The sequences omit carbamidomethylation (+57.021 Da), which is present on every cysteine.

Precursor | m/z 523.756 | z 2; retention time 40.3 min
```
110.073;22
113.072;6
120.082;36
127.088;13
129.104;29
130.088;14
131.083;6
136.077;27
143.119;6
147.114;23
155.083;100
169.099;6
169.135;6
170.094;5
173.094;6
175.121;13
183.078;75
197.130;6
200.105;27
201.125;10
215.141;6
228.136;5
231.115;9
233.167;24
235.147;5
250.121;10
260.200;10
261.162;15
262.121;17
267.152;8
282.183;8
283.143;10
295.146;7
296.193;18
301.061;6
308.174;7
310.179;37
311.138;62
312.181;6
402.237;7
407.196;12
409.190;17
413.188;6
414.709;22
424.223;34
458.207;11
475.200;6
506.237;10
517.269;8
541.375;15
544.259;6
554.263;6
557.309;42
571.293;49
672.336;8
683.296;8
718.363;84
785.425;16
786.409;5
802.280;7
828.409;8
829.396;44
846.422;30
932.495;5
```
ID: (+42.01)-SAQFFNYK, confident, 99%
Theoretical neutral mass: 1045.4869 Da
Matched intensity: 56%
From protein: Procollagen-lysine,2-oxoglutarate 5-dioxygenase 1 (PLOD1, Q02809)
Location: 47-54
Observed mass: 1045.497 Da
Order not shown by the fragments: S1-A2
Peak identities: {"120.08": "immonium F", "129.10": "y1-H2O", "130.09": "y1-NH3", "136.08": "immonium Y", "147.11": "y1", "173.09": "a2", "183.08": "b2-H2O", "200.11": "int AQ", "262.12": "int FN", "267.15": "int FF-CO", "295.15": "int FF", "310.18": "y2", "311.14": "b3-H2O", "407.20": "y3-NH3", "409.19": "int FFN", "424.22": "y3", "458.21": "b4-H2O", "554.26": "y4-NH3", "571.29": "y4", "718.36": "y5", "829.40": "y6-NH3", "846.42": "y6"}

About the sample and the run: organism=Homo sapiens. Digestion enzyme: trypsin. MS/MS fragmentation: HCD.